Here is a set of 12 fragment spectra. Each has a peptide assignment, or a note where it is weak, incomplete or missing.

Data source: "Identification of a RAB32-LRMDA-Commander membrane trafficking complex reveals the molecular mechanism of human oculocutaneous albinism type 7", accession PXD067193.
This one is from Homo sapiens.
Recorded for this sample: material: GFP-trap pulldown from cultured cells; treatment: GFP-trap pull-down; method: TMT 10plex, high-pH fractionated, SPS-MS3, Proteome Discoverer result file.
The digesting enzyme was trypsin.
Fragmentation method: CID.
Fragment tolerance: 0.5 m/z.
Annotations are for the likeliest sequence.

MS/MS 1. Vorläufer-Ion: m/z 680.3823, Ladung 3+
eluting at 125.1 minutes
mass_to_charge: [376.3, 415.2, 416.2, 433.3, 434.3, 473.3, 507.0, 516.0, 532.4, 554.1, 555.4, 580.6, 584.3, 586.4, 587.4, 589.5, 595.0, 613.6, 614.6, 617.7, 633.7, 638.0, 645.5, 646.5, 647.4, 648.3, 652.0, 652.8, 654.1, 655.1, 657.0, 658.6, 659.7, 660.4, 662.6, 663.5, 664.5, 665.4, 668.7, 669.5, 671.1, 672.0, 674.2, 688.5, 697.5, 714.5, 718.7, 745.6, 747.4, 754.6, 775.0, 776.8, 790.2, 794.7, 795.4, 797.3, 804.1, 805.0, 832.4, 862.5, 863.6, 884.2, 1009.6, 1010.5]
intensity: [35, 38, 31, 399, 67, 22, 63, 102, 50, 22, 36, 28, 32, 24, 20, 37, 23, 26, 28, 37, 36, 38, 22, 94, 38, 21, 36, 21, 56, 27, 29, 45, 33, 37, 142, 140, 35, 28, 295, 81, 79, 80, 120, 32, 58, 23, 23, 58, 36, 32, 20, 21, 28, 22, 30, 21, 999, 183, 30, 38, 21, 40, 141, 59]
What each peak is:
  376.3 y1
  433.3 y2
  532.4 y3
  646.5 y4
  516.0 y7 2+
  584.3 b3
  862.5 b5
  1009.6 b6
  804.1 b11 2+
  434.3 y2 iso1
  647.4 y4 iso1
  863.6 b5 iso1
  1010.5 b6 iso1
Sequence: [+229.1629]-QLLYDFPWTNVGK[+229.1629]
Match confidence: 99%
Molecular formula: C92[13C]8H149N19[15N]2O24
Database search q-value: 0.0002
From protein: FERM domain-containing protein 6 (FRMD6, Q96NE9)
Residues: 267-279

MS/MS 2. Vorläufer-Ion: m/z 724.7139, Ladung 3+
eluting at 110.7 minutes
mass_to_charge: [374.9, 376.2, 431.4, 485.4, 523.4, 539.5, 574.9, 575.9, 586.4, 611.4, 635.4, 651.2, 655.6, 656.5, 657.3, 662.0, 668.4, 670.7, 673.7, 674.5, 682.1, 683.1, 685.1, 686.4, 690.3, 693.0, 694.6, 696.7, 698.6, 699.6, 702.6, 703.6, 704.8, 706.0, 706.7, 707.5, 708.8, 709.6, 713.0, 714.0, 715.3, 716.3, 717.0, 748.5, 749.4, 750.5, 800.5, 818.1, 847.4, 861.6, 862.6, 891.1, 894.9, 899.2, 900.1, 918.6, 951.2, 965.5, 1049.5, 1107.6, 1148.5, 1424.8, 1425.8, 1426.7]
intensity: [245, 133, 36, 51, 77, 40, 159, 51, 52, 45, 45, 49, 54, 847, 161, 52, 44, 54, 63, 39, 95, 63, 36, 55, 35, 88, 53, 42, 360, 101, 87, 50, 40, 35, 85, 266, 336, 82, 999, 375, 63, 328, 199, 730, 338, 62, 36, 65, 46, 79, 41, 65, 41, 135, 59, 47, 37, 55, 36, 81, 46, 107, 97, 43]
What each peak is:
  376.2 y1
  523.4 y2
  748.5 y4
  374.9 y4 2+
  861.6 y5
  1049.5 b7
  1148.5 b8
  574.9 b8 2+
  656.5 b9 2+
  1424.8 b10
  713.0 b10 2+
  899.2 b13 2+
  749.4 y4 iso1
  862.6 y5 iso1
  1425.8 b10 iso1
Sequence: [+229.1629]-M[+15.9949]AEDEVEVYIPQFK[+229.1629]
Match confidence: 90%
Molecular formula: C93[13C]8H156N18[15N]2O30S
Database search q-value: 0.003
From protein: Plasminogen activator inhibitor 2 (SERPINB2, P05120)
Residues: 300-313

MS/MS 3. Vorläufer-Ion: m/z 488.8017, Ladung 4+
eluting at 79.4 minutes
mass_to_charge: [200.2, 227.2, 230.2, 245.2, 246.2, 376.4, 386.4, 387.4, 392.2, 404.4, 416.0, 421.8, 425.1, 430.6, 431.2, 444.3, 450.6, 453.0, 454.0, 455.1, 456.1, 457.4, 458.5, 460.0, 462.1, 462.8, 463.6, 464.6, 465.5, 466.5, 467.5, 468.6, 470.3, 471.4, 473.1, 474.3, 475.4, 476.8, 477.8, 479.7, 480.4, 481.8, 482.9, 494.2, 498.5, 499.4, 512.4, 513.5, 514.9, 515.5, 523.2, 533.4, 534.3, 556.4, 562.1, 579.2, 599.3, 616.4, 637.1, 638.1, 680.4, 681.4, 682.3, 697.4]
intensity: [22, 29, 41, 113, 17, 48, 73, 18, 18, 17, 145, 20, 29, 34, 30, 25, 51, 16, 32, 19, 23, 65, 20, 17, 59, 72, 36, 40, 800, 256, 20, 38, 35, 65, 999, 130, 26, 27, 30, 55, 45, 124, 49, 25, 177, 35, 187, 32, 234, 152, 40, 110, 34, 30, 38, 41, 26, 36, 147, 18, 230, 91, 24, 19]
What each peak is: no ion series assigned
Sequence: no reliable match

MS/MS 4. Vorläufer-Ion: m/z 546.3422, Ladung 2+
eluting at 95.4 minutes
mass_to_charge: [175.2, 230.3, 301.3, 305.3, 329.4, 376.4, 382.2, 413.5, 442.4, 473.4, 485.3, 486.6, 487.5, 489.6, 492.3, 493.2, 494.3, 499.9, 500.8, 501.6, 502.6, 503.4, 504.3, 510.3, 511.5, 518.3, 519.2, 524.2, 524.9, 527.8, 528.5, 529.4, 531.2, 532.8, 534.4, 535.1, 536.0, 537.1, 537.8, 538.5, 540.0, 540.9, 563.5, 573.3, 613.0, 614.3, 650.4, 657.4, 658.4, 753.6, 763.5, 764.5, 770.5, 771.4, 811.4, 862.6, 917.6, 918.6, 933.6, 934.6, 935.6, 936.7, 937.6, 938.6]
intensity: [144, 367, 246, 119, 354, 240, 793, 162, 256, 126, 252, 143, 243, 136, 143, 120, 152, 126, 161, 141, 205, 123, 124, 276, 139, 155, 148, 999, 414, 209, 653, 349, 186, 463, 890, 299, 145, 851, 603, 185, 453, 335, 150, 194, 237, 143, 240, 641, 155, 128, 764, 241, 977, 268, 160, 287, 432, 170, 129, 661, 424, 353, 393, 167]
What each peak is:
  175.2 y1
  563.5 y4
  650.4 y5
  763.5 y6
  382.2 y6 2+
  329.4 b1
  442.4 b2
  657.4 b4
  770.5 b5
  917.6 b6
  301.3 a1
  537.1 precursor-H2O 2+
  658.4 b4 iso1
  764.5 y6 iso1
  771.4 b5 iso1
  918.6 b6 iso1
Sequence: [+229.1629]-VLSQIFR
Match confidence: 75%

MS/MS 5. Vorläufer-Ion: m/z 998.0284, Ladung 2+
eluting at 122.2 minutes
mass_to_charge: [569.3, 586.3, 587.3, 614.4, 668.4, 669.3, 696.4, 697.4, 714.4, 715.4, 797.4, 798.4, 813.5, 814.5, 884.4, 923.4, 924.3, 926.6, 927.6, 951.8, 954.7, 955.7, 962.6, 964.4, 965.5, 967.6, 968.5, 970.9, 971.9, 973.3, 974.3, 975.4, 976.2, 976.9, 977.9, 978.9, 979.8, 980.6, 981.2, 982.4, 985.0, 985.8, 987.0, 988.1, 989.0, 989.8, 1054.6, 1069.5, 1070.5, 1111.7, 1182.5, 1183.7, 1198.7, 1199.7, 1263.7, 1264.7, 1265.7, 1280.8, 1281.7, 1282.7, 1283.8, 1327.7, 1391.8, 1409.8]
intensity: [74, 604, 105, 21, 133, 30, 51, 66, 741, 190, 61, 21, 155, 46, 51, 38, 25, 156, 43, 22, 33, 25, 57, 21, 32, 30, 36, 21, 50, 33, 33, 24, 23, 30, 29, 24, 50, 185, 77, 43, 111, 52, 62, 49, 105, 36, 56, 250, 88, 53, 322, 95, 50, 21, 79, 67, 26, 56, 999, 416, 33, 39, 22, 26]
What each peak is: no ion series assigned
Sequence: none found

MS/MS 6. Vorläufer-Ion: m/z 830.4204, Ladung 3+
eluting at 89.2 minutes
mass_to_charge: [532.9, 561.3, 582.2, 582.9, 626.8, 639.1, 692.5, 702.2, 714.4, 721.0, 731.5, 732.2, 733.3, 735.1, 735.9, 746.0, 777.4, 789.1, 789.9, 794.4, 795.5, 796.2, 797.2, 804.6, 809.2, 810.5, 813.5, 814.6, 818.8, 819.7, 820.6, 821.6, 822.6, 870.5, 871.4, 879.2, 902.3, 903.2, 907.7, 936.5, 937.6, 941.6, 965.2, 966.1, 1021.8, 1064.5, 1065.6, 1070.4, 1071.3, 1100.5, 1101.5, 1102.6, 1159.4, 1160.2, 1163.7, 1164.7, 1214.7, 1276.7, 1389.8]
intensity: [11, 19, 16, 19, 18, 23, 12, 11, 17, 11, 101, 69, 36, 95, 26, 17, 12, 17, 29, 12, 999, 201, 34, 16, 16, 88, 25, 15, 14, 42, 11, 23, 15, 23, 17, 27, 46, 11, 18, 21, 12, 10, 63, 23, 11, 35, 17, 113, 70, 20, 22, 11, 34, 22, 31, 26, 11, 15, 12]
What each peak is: no ion series assigned
Sequence: no peptide assigned

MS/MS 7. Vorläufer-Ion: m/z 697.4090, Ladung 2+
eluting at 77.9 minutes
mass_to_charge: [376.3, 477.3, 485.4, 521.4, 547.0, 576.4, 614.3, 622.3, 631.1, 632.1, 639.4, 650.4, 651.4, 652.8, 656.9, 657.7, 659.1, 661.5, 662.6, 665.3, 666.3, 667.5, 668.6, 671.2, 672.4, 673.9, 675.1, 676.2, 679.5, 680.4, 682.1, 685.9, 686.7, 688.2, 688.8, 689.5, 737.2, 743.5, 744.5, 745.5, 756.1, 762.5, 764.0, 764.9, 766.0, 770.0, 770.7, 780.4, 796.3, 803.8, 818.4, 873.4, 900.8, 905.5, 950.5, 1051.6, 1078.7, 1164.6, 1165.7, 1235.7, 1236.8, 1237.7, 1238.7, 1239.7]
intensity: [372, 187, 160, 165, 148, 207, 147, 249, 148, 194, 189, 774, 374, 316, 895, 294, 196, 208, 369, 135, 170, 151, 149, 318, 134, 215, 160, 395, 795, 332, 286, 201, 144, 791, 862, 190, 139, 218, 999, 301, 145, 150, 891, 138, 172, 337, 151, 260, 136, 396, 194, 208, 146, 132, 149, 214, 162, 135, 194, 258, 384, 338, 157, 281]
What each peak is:
  376.3 y1
  576.4 y3
  744.5 y5
  873.4 y6
  521.4 b3
  650.4 b4
  818.4 b6
  905.5 b7
  688.8 precursor-H2O 2+
  651.4 b4 iso1
  745.5 y5 iso1
Sequence: [+229.1629]-SGFEPASLK[+229.1629]
Match confidence: 50%

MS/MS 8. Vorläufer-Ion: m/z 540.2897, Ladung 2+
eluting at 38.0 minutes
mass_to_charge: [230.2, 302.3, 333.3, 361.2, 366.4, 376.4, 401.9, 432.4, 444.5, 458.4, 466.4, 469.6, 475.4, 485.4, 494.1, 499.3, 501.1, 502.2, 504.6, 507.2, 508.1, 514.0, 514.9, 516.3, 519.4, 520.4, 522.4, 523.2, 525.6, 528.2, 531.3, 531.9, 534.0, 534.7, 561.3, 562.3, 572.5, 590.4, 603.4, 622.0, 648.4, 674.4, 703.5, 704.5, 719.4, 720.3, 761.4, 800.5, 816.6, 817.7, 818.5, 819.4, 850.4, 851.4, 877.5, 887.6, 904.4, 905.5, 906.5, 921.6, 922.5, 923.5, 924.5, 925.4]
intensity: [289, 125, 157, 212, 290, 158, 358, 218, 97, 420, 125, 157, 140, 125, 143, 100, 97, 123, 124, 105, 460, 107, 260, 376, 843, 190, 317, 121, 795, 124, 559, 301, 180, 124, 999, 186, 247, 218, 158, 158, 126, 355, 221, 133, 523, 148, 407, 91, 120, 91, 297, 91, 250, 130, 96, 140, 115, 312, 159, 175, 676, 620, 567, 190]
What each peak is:
  561.3 y5
  719.4 y7
  519.4 b3
  905.5 b7
  333.3 a1
  361.2 y3 or b1
  432.4 b2 or y4
  648.4 y6 or b4
  531.3 precursor-H2O 2+
  520.4 b3 iso1
  562.3 y5 iso1
  720.3 y7 iso1
  906.5 b7 iso1
Sequence: [+229.1629]-MASEASVR
Match confidence: 65%

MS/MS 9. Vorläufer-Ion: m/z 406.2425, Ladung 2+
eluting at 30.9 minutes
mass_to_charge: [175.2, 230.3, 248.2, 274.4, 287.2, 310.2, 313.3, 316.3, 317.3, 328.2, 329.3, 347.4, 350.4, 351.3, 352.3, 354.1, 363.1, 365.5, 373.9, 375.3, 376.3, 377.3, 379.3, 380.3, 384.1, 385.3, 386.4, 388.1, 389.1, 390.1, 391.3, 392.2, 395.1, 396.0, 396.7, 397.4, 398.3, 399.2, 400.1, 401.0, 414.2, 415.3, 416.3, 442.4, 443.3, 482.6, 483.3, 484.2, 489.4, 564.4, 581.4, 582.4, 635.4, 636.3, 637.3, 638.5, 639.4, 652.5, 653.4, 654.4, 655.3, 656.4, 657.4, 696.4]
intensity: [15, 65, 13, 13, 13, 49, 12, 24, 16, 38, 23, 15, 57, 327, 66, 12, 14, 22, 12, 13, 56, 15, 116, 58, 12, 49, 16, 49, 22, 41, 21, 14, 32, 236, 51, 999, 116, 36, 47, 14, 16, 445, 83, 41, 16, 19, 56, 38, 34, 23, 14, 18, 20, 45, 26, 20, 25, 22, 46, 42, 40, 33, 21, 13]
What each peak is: no ion series assigned
Sequence: none found

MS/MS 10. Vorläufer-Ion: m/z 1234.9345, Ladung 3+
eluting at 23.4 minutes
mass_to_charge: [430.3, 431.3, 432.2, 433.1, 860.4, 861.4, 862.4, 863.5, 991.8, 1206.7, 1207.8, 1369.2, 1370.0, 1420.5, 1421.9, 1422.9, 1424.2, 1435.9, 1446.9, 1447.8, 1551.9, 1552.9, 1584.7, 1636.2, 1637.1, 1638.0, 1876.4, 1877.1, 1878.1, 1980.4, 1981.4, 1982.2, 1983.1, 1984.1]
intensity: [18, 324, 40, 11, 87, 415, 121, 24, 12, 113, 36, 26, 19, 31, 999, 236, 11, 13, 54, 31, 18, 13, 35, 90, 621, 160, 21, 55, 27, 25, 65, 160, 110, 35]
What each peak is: no ion series assigned
Sequence: no peptide assigned

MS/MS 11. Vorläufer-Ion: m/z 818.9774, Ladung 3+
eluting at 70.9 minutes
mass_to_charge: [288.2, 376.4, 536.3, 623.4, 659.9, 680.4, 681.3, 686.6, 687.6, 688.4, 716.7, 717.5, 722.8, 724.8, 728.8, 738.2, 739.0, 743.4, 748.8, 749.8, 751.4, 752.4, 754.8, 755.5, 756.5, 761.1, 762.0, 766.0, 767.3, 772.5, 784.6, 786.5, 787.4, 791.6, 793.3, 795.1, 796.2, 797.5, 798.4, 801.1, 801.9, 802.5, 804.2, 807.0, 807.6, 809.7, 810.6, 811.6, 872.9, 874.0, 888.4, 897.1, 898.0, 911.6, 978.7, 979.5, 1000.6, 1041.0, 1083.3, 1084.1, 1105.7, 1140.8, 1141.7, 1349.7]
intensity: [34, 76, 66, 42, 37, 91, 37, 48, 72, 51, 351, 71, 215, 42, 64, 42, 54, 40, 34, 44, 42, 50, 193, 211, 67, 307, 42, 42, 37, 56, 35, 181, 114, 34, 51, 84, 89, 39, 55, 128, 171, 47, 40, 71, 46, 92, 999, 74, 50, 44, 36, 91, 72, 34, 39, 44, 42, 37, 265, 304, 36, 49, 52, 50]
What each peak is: no ion series assigned
Sequence: no confident match

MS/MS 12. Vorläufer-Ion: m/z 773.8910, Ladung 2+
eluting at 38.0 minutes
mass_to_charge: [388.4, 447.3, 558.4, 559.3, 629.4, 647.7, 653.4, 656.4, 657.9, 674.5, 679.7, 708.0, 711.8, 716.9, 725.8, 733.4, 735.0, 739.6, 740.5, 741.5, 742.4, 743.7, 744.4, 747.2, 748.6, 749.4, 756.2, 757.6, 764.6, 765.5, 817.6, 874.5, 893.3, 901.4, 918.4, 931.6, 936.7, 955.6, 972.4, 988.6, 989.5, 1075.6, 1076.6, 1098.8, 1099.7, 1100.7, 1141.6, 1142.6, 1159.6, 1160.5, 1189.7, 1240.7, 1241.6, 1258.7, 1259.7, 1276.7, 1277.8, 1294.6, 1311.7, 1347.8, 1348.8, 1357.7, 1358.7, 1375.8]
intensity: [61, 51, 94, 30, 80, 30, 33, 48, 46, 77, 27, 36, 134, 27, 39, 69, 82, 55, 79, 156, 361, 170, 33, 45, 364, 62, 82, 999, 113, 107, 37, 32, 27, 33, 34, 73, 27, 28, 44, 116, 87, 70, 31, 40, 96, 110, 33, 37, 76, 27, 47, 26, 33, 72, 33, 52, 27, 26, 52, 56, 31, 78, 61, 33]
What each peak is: no ion series assigned
Sequence: unknown